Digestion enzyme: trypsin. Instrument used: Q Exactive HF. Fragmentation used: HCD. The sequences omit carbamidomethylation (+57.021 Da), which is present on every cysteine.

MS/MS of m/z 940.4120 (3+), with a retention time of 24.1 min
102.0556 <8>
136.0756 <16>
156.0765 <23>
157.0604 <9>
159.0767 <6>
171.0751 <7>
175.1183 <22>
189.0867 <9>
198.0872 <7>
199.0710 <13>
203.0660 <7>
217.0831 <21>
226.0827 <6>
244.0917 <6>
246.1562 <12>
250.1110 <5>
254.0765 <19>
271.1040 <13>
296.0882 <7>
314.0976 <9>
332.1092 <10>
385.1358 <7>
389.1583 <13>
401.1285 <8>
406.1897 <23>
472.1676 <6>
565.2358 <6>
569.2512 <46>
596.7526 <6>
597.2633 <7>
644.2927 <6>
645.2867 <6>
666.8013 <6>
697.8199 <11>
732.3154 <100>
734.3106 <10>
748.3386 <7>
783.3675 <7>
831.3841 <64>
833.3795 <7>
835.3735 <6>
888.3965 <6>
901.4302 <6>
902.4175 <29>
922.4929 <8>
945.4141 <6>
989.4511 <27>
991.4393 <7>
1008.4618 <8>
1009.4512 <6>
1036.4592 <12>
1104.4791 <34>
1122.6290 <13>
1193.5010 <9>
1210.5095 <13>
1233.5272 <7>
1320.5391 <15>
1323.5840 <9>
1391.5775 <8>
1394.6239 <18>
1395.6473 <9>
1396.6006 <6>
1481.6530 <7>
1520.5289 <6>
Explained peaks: 732.32 is y5, 831.38 is y6, 569.25 is y4, 1104.48 is y9, 902.42 is y7, 989.45 is y8, 406.19 is y3, 175.12 is y1, 217.08 is internal-SE, 136.08 is imm Y, 199.07 is internal-SE-H2O, 389.16 is y3-NH3, 246.16 is y2, 332.11 is internal-SED, 189.09 is internal-ST, 314.10 is internal-SED-H2O, 102.06 is imm E, 203.07 is internal-DS, 171.08 is internal-ST-H2O, 1233.53 is y10, 159.08 is internal-SA
Hits: {"KSSSATYM(+15.99)QLSTPTSEDSAVYYCAR": "85%"}
Modified residues: oxidation on M8; Formula: C118H183N31O45S2; Monoisotopic mass: 2818.2426 Da; Mass error: -10.1 ppm; Intensity explained: 56%; Bond coverage: 10 of 24; Neutral mass: 2818.214 Da; Peptide ends: one end was not made by the enzyme; Residues whose order the peaks leave open: K1-S15